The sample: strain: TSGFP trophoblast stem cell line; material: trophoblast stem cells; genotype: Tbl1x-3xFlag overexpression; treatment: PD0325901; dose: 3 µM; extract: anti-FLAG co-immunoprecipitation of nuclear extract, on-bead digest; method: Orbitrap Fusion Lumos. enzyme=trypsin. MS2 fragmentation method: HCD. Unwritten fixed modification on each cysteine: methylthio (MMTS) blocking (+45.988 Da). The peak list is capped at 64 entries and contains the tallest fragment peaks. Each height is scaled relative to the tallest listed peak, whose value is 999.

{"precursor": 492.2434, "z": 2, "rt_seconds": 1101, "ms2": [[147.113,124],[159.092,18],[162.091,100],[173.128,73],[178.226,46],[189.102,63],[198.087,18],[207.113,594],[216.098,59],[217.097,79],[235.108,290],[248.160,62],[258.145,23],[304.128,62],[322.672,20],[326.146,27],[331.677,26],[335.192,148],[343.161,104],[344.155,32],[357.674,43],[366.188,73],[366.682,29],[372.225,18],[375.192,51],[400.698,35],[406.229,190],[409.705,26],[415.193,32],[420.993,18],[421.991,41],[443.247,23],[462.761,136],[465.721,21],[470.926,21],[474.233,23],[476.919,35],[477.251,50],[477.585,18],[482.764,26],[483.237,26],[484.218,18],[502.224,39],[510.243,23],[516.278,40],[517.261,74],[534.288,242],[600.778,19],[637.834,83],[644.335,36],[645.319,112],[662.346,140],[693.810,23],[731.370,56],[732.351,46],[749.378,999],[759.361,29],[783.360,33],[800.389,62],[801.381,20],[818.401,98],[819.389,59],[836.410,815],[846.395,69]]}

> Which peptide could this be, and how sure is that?
FSSQQASTK
Reliability: 99%

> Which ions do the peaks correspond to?
* 147.113 = y1
* 248.160 = y2
* 335.192 = y3
* 406.229 = y4
* 534.288 = y5
* 662.346 = y6
* 331.677 = y6²⁺
* 749.378 = y7
* 375.192 = y7²⁺
* 836.410 = y8
* 235.108 = b2
* 516.278 = y5-H2O
* 517.261 = y5-NH3
* 644.335 = y6-H2O
* 645.319 = y6-NH3
* 322.672 = y6-H2O²⁺
* 731.370 = y7-H2O
* 732.351 = y7-NH3
* 366.188 = y7-H2O²⁺
* 366.682 = y7-NH3²⁺
* 818.401 = y8-H2O
* 819.389 = y8-NH3
* 409.705 = y8-H2O²⁺
* 217.097 = b2-H2O
* 304.128 = b3-H2O
* 207.113 = a2
* 483.237 = prec-H2O²⁺
* 198.087 = internal SQ-H2O
* 216.098 = internal SQ
* 326.146 = internal SQQ-H2O
* 344.155 = internal SQQ
* 415.193 = internal SQQA

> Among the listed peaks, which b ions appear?
b2.

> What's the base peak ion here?
For m/z 749.378, the assignment is y7: the last 7 residues (SQQASTK), charge 1+.

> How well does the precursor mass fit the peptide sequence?
theoretical_mz=492.2433; error=+0.3 ppm.